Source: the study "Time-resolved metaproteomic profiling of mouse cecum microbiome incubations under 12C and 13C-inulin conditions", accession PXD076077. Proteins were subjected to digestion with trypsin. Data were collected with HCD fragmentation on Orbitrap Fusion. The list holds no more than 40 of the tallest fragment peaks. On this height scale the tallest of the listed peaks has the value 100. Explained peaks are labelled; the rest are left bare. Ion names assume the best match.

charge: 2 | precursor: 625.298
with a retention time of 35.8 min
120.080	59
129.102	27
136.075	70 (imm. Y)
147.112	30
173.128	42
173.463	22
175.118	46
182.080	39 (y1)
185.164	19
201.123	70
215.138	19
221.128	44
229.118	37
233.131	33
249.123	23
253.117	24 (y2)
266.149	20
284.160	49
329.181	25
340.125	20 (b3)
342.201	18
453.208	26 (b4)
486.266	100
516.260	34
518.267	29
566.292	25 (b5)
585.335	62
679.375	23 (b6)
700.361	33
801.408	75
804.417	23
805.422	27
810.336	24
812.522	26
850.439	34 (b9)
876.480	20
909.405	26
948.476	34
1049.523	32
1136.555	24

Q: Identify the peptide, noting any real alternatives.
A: SDHILIGGGM(ox)AY, 0.99

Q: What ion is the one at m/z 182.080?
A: Peak m/z 182.080 -> y1: the last residue (Y), charge 1+.